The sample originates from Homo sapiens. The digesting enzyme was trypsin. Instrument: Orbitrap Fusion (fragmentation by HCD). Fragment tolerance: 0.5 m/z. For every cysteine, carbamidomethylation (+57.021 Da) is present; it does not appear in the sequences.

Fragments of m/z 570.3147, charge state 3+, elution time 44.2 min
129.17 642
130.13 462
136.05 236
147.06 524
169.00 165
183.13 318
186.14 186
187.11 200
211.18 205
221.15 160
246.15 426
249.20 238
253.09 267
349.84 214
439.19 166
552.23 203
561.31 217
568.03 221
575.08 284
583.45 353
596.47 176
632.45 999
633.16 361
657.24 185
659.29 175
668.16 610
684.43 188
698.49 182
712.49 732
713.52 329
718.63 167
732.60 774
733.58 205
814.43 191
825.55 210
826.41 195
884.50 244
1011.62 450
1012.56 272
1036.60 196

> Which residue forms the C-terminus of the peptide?
Lysine, symbol K.

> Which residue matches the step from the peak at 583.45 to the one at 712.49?
The two peaks differ by 129.04; this matches glutamate (E), residue mass 129.04.

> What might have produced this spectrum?
IRLTVELADHDAEVK
Estimated probability: 99%

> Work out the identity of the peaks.
y(1)-H2O 129.17 | y(1) 147.06 | y(2) 246.15 | y(6) 2+ 349.84 | y(5) 561.31 | b(10) 2+ 575.08 | b(5) 583.45 | b(11) 2+ 632.45 | b(12) 2+ 668.16 | a(6) 684.43 | y(6) 698.49 | b(6) 712.49 | b(6) isotope 713.52 | b(13) 2+ 732.60 | b(7) 825.55 | y(8) 884.50 | b(9) 1011.62 | b(9) isotope 1012.56

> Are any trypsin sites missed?
Yes; the enzyme missed 1, after R2.

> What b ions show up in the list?
b5, b6, b7, b9, b10, b11, b12 and b13.